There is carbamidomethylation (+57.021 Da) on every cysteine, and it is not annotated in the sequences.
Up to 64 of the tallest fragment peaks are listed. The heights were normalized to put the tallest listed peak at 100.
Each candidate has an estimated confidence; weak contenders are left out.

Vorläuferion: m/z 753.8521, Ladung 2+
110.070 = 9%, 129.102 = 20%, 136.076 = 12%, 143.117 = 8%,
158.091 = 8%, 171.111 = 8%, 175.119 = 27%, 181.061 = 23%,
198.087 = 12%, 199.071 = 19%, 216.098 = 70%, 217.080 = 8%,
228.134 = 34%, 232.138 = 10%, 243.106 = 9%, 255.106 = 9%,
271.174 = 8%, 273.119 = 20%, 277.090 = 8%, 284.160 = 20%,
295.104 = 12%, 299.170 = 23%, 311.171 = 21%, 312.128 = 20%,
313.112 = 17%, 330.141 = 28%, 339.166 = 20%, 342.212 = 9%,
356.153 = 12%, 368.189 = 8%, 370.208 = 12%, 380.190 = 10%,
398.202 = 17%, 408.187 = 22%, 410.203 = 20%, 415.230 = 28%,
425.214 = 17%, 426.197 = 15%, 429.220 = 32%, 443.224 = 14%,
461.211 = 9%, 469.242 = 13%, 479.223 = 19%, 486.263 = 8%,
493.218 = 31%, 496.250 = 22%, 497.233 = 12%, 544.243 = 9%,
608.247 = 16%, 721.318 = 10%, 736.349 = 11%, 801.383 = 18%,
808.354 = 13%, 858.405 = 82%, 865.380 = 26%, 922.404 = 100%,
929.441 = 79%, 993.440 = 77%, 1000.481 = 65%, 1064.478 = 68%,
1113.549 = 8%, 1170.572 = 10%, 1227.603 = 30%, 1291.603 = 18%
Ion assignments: 175.119 y1; 232.138 y2; 493.218 y4; 608.247 y5; 808.354 y7; 865.380 y8; 922.404 y9; 993.440 y10; 1064.478 y11; 1291.603 y14; 216.098 b2; 273.119 b3; 330.141 b4; 443.224 b5; 158.091 y1-NH3; 429.220 y4-CH4SO; 544.243 y5-CH4SO; 801.383 y8-CH4SO; 858.405 y9-CH4SO; 929.441 y10-CH4SO; 1000.481 y11-CH4SO; 1227.603 y14-CH4SO; 198.087 b2-H2O; 199.071 b2-NH3; 255.106 b3-H2O; 312.128 b4-H2O; 313.112 b4-NH3; 425.214 b5-H2O; 426.197 b5-NH3; 496.250 b6-H2O; 415.230 a5; 143.117 int(GL-CO); 171.111 int(GL); 228.134 int(GGL); 243.106 int(QGG); 299.170 int(GGLA)
What it could be:
* SQGGLAAGGSLDM[Oxidation]NGR (prob. 99%)
PTMs: oxidation on M13
Calculated mass: 1505.6893 Da
Precursor error: +0.3 ppm
Intensity explained: 74%
Bond coverage: 12 of 15
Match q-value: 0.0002
Species: Homo sapiens
Order not fixed by the main ion series: S1-Q2, S10-L11, M13-N14

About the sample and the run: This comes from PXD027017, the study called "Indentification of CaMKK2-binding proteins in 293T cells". In terms of species, the sample is from Homo sapiens. Conditions of this sample: strain: HEK293T; material: cells; genotype: overexpression of Flag-CaMKK2; treatment: pull-down with bait Flag-CaMKK2; extract: anti-Flag immunoprecipitate. Proteins were cut into peptides with trypsin. Mass spectrometer: Q Exactive. Fragmentation method: HCD.